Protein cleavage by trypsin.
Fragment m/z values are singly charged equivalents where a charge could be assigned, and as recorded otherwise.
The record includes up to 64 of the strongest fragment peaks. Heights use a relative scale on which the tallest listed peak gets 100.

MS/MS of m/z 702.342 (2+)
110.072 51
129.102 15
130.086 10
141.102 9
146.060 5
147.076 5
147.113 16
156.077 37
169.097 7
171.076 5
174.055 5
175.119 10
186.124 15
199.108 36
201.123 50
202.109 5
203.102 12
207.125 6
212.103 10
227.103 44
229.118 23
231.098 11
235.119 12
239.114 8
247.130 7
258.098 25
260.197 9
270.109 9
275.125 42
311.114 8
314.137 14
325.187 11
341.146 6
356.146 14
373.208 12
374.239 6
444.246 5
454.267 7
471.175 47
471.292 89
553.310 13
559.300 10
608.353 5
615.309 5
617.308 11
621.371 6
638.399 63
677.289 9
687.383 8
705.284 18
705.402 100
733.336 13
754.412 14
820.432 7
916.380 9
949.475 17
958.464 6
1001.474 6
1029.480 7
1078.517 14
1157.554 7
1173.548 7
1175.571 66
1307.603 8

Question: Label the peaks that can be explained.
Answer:
m/z 147.113: y1 +K
m/z 260.197: y2 +L
m/z 374.239: y3 +N
m/z 471.292: y4 +P
m/z 608.353: y5 +H
m/z 705.402: y6 +P
m/z 820.432: y7 +D
m/z 949.475: y8 +E
m/z 1078.517: y9 +E
m/z 1175.571: y10 +P
m/z 229.118: b2 +VE
m/z 129.102: y1-18
m/z 130.086: y1-17
m/z 454.267: y4-17
m/z 1157.554: y10-18
m/z 201.123: a2
m/z 199.108: int. EP-28
m/z 207.125: int. PH-28
m/z 212.103: int. PN
m/z 227.103: int. EP
m/z 235.119: int. PH
m/z 325.187: int. PNL
m/z 356.146: int. EPE
m/z 471.175: int. PEED
m/z 559.300: int. PHPNL
m/z 705.284: int. PEEDPH
m/z 110.072: imm. H

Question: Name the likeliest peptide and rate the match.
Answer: VEPEEDPHPNLK (confidence 0.99)

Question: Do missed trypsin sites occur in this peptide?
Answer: No missed cleavages.

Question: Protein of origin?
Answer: RNA helicase (LOC118267401, A0A9R0DNK1, Spodoptera frugiperda), residues 27 to 38 (shared; other genes: 2).